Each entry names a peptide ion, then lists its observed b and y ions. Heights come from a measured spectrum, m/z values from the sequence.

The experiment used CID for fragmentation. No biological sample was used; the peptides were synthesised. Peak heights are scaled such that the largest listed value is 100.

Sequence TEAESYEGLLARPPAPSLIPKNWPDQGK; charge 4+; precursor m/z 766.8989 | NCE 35
231.098 [2] [b2]
302.135 [1] [b3]
535.275 [2] [y9²⁺]
634.351 [1] [y17³⁺]
658.030 [3] [y18³⁺]
660.825 [2] [b12²⁺]
695.725 [3] [y19³⁺]
733.420 [1] [y20³⁺]
752.427 [7] [y21³⁺]
757.878 [3] [b14²⁺]
795.441 [7] [y22³⁺]
849.795 [10] [y23³⁺]
872.973 [6] [y16²⁺]
878.806 [26] [y24³⁺]
921.820 [21] [y25³⁺]
945.499 [100] [y26³⁺]
988.514 [2] [y27³⁺]
1069.542 [1] [y9]

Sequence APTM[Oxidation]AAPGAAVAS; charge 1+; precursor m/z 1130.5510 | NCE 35
417.180 [4] [b4]
488.217 [8] [b5]
559.254 [23] [b6]
572.304 [100] [y7]
643.341 [17] [y8]
713.329 [9] [b8]
714.378 [7] [y9]
784.366 [19] [b9]
855.403 [12] [b10]
861.413 [3] [y10]
954.471 [54] [b11]
962.461 [5] [y11]
1059.514 [14] [y12]

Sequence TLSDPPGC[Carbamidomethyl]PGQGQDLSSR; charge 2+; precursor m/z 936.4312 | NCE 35
462.267 [2] [y4]
577.294 [1] [y5]
728.336 [100] [y14²⁺]
762.374 [3] [y7]
785.849 [8] [y15²⁺]
828.356 [14] [b8]
829.365 [14] [y16²⁺]
1044.507 [18] [y10]
1110.488 [2] [b11]
1204.537 [1] [y11]
1358.612 [2] [y13]
1455.665 [2] [y14]

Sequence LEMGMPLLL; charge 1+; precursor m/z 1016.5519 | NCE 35
431.196 [7] [b4]
455.323 [50] [y4]
562.236 [4] [b5]
586.363 [4] [y5]
643.385 [6] [y6]
659.289 [6] [b6]
772.373 [37] [b7]
774.425 [7] [y7]
885.457 [100] [b8]
903.468 [10] [y8]

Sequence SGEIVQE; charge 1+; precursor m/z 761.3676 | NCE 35
274.103 [11] [b3]
276.119 [18] [y2]
375.187 [27] [y3]
387.187 [32] [b4]
486.256 [100] [b5]
488.271 [10] [y4]
614.314 [90] [b6]

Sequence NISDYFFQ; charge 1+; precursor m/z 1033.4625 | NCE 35
294.145 [1] [y2]
430.193 [3] [b4]
441.213 [6] [y3]
593.257 [13] [b5]
604.277 [9] [y4]
719.304 [6] [y5]
740.325 [66] [b6]
806.336 [17] [y6]
887.393 [100] [b7]
919.420 [2] [y7]

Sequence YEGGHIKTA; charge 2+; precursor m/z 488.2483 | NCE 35
191.103 [8] [y2]
216.644 [3] [y4²⁺]
272.611 [5] [b5²⁺]
285.174 [7] [y5²⁺]
293.113 [28] [b2]
313.685 [3] [y6²⁺]
319.198 [12] [y3]
329.153 [4] [b6²⁺]
342.195 [17] [y7²⁺]
350.135 [4] [b3]
393.201 [9] [b7²⁺]
406.717 [13] [y8²⁺]
407.156 [20] [b4]
432.282 [24] [y4]
443.725 [100] [b8²⁺]
544.215 [13] [b5]
569.341 [7] [y5]
626.362 [14] [y6]
657.299 [13] [b6]
683.383 [59] [y7]
785.394 [26] [b7]
812.426 [3] [y8]
886.442 [4] [b8]

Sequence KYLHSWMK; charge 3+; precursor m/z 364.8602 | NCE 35
147.113 [17] [y1]
271.658 [21] [b4²⁺]
276.136 [23] [y4²⁺]
278.153 [9] [y2]
315.174 [6] [b5²⁺]
344.665 [17] [y5²⁺]
401.207 [15] [y6²⁺]
405.250 [4] [b3]
408.214 [6] [b6²⁺]
464.233 [18] [y3]
473.734 [41] [b7²⁺]
482.739 [100] [y7²⁺]
542.309 [5] [b4]
551.265 [57] [y4]
629.341 [3] [b5]
688.324 [9] [y5]
801.408 [2] [y6]

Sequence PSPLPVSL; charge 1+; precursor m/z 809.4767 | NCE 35
282.145 [2] [b3]
395.229 [25] [b4]
415.255 [90] [y4]
492.282 [4] [b5]
528.339 [3] [y5]
591.350 [26] [b6]
625.392 [100] [y6]
678.382 [29] [b7]
712.424 [8] [y7]

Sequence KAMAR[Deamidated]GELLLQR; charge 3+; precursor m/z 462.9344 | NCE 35
175.119 [5] [y1]
208.634 [6] [y3²⁺]
265.176 [14] [y4²⁺]
280.155 [3] [b5²⁺]
303.178 [32] [y2]
308.665 [1] [b6²⁺]
321.719 [10] [y5²⁺]
331.180 [3] [b3]
373.187 [12] [b7²⁺]
386.240 [2] [y6²⁺]
402.217 [6] [b4]
414.751 [5] [y7²⁺]
416.262 [100] [y3]
429.729 [40] [b8²⁺]
486.271 [60] [b9²⁺]
493.293 [2] [y8²⁺]
528.812 [2] [y9²⁺]
529.346 [47] [y4]
542.813 [29] [b10²⁺]
559.302 [4] [b5]
606.842 [12] [b11²⁺]
616.324 [2] [b6]
629.850 [2] [y11²⁺]
642.430 [15] [y5]
745.366 [14] [b7]
828.494 [4] [y7]
858.450 [18] [b8]
971.534 [5] [b9]

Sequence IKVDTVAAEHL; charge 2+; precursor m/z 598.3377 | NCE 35
242.186 [18] [b2]
269.161 [9] [y2]
270.642 [1] [y5²⁺]
341.255 [11] [b3]
398.203 [5] [y3]
428.214 [2] [y8²⁺]
456.282 [12] [b4]
469.241 [11] [y4]
532.790 [39] [b10²⁺]
540.278 [24] [y5]
541.796 [50] [y10²⁺]
557.329 [5] [b5]
639.346 [10] [y6]
656.398 [13] [b6]
727.435 [8] [b7]
740.394 [19] [y7]
798.472 [6] [b8]
855.421 [40] [y8]
927.515 [10] [b9]
954.489 [100] [y9]
1064.573 [1] [b10]

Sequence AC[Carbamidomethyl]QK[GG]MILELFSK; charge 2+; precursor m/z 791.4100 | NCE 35
232.075 [1] [b2]
234.145 [10] [y2]
360.134 [10] [b3]
381.213 [40] [y3]
425.258 [4] [y7²⁺]
480.244 [6] [b7²⁺]
490.778 [3] [y8²⁺]
494.297 [46] [y4]
544.765 [10] [b8²⁺]
601.307 [13] [b9²⁺]
602.271 [22] [b4]
623.340 [69] [y5]
674.841 [11] [b10²⁺]
675.876 [38] [y10²⁺]
718.357 [29] [b11²⁺]
733.312 [60] [b5]
736.424 [100] [y6]
755.891 [45] [y11²⁺]
846.396 [40] [b6]
849.508 [47] [y7]
959.480 [46] [b7]
980.549 [83] [y8]
1088.523 [37] [b8]
1201.607 [41] [b9]
1222.686 [34] [y9]
1348.675 [33] [b10]
1350.745 [17] [y10]
1435.707 [13] [b11]